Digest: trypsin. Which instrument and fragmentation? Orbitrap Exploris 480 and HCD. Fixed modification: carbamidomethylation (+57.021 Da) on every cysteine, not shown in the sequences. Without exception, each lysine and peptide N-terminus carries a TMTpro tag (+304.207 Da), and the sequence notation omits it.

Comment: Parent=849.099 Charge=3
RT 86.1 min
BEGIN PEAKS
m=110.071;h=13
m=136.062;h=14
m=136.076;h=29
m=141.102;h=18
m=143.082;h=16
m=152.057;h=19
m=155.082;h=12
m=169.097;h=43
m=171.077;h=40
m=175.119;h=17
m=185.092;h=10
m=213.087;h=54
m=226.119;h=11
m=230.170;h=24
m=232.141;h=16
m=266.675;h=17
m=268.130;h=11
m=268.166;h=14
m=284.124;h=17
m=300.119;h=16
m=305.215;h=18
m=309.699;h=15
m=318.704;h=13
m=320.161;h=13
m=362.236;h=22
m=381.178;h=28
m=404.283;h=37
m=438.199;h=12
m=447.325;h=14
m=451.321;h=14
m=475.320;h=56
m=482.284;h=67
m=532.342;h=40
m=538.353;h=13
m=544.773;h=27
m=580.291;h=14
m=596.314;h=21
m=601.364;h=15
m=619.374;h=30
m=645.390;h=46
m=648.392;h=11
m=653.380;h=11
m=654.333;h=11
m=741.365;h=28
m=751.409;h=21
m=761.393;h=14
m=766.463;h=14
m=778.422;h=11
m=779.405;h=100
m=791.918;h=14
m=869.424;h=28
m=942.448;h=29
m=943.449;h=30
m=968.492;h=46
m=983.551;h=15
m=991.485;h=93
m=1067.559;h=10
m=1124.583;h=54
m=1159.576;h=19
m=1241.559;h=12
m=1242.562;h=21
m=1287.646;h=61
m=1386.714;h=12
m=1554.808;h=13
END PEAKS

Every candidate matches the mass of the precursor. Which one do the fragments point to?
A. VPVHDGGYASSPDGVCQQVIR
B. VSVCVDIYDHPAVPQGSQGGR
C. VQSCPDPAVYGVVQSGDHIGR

C
b and y ions matched in the spectrum: 3 for A, 3 for B and 18 for C.

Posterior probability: 99%
Peaks accounted for: b4+ 779.405, b6+ 991.485, y4+ 482.284, y12+ 1287.646, y11+ 1124.583, internal PD 213.087, y9+ 968.492, internal PA 169.097, b2+ 532.342, b1+ 404.283, b3+ 619.374, imm Y 136.076, internal PDPA 381.178, y7+ 741.365, y8+ 869.424, a4+ 751.409, b8+ 1159.576, intact tag 305.215, internal PA-CO 141.102, internal DPA 284.124, y1+ 175.119, y2+ 232.141, b3-H2O+ 601.364, y5-NH3+ 580.291, internal PAV 268.166, b4-H2O+ 761.393, imm H 110.071, y15+ 1554.808, internal VYG 320.161, y13+ 1386.714, y6+ 654.333, internal PD-CO 185.092, y10+ 1067.559